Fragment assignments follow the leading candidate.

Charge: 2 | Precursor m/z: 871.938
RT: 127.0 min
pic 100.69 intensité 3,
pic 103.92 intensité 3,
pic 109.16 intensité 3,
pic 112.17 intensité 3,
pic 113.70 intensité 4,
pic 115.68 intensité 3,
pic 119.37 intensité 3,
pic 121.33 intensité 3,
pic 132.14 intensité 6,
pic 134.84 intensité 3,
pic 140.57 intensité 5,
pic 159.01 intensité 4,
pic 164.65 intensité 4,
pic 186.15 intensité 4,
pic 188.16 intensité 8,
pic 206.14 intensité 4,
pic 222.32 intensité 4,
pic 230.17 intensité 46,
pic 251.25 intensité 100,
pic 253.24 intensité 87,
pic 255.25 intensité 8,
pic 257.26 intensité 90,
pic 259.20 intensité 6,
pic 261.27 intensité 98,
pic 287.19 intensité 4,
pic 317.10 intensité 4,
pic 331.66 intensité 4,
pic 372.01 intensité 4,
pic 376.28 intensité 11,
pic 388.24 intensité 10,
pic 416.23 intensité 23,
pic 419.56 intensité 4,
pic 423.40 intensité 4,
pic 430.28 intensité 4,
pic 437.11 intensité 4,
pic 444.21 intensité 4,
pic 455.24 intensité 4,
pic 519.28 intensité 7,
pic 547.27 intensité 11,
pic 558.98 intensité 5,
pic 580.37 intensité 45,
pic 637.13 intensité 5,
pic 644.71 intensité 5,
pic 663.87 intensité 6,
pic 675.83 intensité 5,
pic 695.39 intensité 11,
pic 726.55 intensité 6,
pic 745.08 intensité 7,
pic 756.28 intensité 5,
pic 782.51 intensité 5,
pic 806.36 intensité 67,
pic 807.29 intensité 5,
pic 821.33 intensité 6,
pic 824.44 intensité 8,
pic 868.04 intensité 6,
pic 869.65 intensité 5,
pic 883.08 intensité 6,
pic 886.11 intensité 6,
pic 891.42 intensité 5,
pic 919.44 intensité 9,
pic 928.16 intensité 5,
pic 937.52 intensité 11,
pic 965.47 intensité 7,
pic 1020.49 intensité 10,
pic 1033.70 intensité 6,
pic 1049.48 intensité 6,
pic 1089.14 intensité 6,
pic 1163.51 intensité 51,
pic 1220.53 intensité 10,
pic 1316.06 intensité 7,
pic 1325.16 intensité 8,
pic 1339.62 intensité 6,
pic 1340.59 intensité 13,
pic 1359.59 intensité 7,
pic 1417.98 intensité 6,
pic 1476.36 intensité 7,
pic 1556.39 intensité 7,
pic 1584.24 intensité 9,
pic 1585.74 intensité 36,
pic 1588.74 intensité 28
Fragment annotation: 806.36 (b6), 1163.51 (b9), 230.17 (tag ion), 580.37 (y3), 416.23 (b2), 695.39 (y4), 547.27 (b3), 937.52 (y6), 376.28 (y1), 388.24 (a2), 1220.53 (b10), 919.44 (b7), 824.44 (y5), 519.28 (a3), 259.20 (a1), 287.19 (b1)
Interpretation: (+229.16)-GEMSGDLEDGFK(+229.16)
Match probability: 99%
Intensity explained: 31%; Bond coverage: 9 of 11; From protein: Annexin (MGAL_10B036315, A0A8B6HKX6); Residues: 142-153; Precursor neutral mass: 1741.861 Da

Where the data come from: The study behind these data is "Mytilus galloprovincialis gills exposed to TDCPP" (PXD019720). Biological source: Mytilus galloprovincialis. Mediterranean mussels were exposed for 7 and 28 days to seawater (control), an acetone solvent control, or 10 µg/L of the flame retardant TDCPP, and their gill proteomes were compared. Gill protein pools from the six treatments were labelled with TMT 6-plex, with one pool per treatment in each of three multiplexed experiments. Each experiment was split into eight high-pH reversed-phase fractions. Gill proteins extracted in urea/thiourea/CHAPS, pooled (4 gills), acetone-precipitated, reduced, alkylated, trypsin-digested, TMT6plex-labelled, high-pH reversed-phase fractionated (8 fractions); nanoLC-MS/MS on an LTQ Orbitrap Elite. Recorded for this sample: run type: fraction series; material: gills; mixed conditions: control, solvent control (acetone) and TDCPP 10 µg/L at 7 and 28 days; extract: high pH reversed-phase peptide fraction; fraction: fraction 2. The proteins had been digested by trypsin. Spectra were acquired on LTQ Orbitrap Elite.